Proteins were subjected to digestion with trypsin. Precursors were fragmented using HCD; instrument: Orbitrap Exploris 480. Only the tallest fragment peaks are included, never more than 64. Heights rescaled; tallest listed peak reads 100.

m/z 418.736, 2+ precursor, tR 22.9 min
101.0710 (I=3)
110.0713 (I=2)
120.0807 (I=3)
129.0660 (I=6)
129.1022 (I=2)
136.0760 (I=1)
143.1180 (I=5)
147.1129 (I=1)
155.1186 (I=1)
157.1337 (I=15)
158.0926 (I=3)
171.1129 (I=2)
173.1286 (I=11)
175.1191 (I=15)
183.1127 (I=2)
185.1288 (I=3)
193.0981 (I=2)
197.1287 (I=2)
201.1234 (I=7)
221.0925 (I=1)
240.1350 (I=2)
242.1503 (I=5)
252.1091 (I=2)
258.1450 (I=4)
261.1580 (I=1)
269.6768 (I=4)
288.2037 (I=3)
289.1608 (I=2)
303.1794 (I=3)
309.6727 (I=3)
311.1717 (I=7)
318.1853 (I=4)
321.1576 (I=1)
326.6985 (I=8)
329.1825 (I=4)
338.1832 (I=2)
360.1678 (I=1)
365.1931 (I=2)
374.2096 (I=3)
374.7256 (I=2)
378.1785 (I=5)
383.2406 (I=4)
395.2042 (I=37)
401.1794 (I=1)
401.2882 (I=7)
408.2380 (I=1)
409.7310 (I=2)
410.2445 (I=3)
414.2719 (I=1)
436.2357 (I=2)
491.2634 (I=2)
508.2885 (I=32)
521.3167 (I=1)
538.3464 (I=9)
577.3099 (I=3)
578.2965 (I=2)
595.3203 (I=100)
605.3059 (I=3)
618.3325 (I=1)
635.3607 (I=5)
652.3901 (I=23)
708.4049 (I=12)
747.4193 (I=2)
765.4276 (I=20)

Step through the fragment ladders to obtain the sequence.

Precursor m/z 418.736 at 2+ works out to 835.457 Da neutral mass.

y ions, from the C-terminus, starting at water plus a proton (19.018):
y1 175.1191: +156.1013 = R
y2 338.1832: +163.0641 = Y
y3 395.2042: +57.0210 = G
y4 508.2885: +113.0843 = L/I
y5 595.3203: +87.0318 = S
y6 708.4049: +113.0846 = L/I
y7 765.4276: +57.0227 = G
From the final y ion to the whole peptide (MH+): 71.04 = A

In the b series, reading runs from the N-terminus and begins at a proton (1.007):
b? 129.0660: +128.0587 = a gap that could be Q, or A + G
b? 242.1503: +113.0843 = L/I
b? 329.1825: +87.0322 = S

The peptide in the match is AGLSIGYR, at 835.455 Da by calculation. The ladders do not distinguish L from I.

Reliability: very strong
Peak assignments: 101.0710 -> a2, 129.0660 -> b2, 136.0760 -> imm Y, 143.1180 -> internal-GL-28, 158.0926 -> y1-17, 171.1129 -> internal-GL, 173.1286 -> internal-LS-28, 175.1191 -> y1, 183.1127 -> internal-LS-18, 193.0981 -> internal-GY-28, 201.1234 -> internal-LS, 221.0925 -> internal-GY, 240.1350 -> internal-GLS-18, 242.1503 -> b3, 258.1450 -> internal-GLS, 289.1608 -> y5-18^2+, 311.1717 -> b4-18, 321.1576 -> y2-17, 329.1825 -> b4, 338.1832 -> y2, 374.2096 -> y7-18^2+, 378.1785 -> y3-17, 395.2042 -> y3, 409.7310 -> precursor-18^2+, 491.2634 -> y4-17, 508.2885 -> y4, 577.3099 -> y5-18, 578.2965 -> y5-17, 595.3203 -> y5, 708.4049 -> y6, 747.4193 -> y7-18, 765.4276 -> y7